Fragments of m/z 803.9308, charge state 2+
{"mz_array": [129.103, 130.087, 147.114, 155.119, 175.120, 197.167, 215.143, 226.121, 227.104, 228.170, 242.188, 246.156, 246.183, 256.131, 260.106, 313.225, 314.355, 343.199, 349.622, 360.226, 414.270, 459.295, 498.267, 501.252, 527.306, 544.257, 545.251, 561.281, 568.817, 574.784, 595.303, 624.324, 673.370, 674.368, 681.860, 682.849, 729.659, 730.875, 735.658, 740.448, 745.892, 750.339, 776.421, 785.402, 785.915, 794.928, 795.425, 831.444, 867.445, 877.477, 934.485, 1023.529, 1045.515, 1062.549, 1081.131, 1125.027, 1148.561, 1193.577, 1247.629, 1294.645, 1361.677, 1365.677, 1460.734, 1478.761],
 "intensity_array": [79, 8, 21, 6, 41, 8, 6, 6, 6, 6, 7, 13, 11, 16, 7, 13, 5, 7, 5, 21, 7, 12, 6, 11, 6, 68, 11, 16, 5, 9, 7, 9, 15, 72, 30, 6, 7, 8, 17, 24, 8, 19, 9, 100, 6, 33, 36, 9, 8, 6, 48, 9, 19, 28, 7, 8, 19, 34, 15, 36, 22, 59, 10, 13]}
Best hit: KIATMQGTTSEVNVK
ID confidence: 99%
PTMs: none
Chemical formula: C67H119N19O24S
Error: +4.6 ppm
Explained intensity: 55%
Bond coverage: 12 of 14
From protein: Amino acid ABC transporter, amino acid-binding protein (DVU_0752, Q72E27)
Position in protein: 141-155
Organism: Nitratidesulfovibrio vulgaris
Order taken from the database: T9-E11
Fragment matches:
  129.103 y1-H2O
  1365.677 y13
  934.485 y9
  1294.645 y12
  795.425 p-NH3^2
  1193.577 y11
  794.928 p-H2O^2
  1062.549 y10
  1361.677 b13
  360.226 y3
  147.114 y1
  1045.515 y10-NH3
  1148.561 b11
  673.370 b6
  1247.629 b12
  313.225 b3
  1478.761 y14
  459.295 y4
  501.252 b10-H2O^2
  246.183 y2
  1460.734 b14
  574.784 b11^2
  831.444 b8
  624.324 b12^2
  776.421 y7
  730.875 b14^2
  130.087 y1-NH3
  242.188 b2
  343.199 y3-NH3
  414.270 b4
  260.106 MQ internal
  877.477 y8
  527.306 b5-H2O
  228.170 y2-H2O

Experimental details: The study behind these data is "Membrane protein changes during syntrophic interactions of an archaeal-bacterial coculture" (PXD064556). Species in the dataset: Nitratidesulfovibrio vulgaris str. Hildenborough and Methanococcus maripaludis S2. Recorded for this sample: material: whole cells; medium: CCMA medium, anaerobic, 37 °C; time: stationary phase. Digested with trypsin. Data were collected with HCD fragmentation on Orbitrap Exploris 480.